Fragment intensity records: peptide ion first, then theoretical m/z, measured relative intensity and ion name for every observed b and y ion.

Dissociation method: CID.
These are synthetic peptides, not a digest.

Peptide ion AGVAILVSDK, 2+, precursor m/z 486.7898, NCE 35
147.11 3 y1
228.13 28 b3
262.14 15 y2
281.17 1 y5^2
299.17 35 b4
337.71 1 y6^2
349.17 59 y3
373.23 6 y7^2
412.26 63 b5
422.76 28 y8^2
448.24 63 y4
451.27 1 y9^2
525.34 54 b6
561.32 94 y5
624.41 54 b7
674.41 69 y6
711.44 13 b8
745.45 100 y7
826.47 4 b9
844.51 10 y8
901.54 3 y9

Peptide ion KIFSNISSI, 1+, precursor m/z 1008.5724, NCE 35
306.17 1 y3
389.25 4 b3
419.25 1 y4
476.29 8 b4
533.29 1 y5
590.33 9 b5
620.33 4 y6
703.41 100 b6
767.39 11 y7
790.45 52 b7
877.48 67 b8
880.48 8 y8

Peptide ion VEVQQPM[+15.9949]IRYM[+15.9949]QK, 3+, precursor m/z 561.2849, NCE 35
229.12 15 b2
275.17 1 y2
293.14 1 y4^2
328.19 4 b3
371.19 1 y5^2
422.21 1 y3
456.25 2 b4
501.25 1 y7^2
549.78 25 y8^2
584.30 3 b5
585.27 1 y4
613.80 17 y9^2
630.82 1 b10^2
677.83 36 y10^2
681.36 1 b6
704.34 1 b11^2
727.37 100 y11^2
741.37 1 y5
768.37 1 b12^2
791.89 12 y12^2
828.39 1 b7
854.46 1 y6
1001.49 1 y7
1098.54 1 y8
1226.60 1 y9

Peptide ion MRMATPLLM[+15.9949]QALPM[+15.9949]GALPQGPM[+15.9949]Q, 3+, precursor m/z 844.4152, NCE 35
288.15 1 b2
294.11 2 y2
296.14 1 b5^2
391.16 6 y3
401.21 1 b7^2
419.19 1 b3
448.19 9 y4
490.23 1 b4
531.27 22 b9^2
576.24 2 y5
591.27 2 b5
595.30 9 b10^2
630.82 54 b11^2
673.30 61 y6
687.36 32 b12^2
688.33 30 b6
735.89 7 b13^2
786.38 17 y7
801.41 11 b7
809.40 14 b14^2
857.42 5 y8
873.43 18 b16^2
914.44 7 y9
914.50 7 b8
929.97 100 b17^2
978.50 5 b18^2
1042.53 36 b19^2
1061.48 10 y10
1061.53 10 b9
1071.04 10 b20^2
1119.57 5 b21^2
1158.53 62 y11
1189.59 3 b10
1193.08 37 b22^2
1200.60 2 y22^2
1260.63 3 b11
1271.61 12 y12
1342.65 8 y13
1373.71 6 b12
1470.71 4 y14
1470.76 4 b13
1617.80 1 b14
1745.86 1 b16
1858.94 1 b17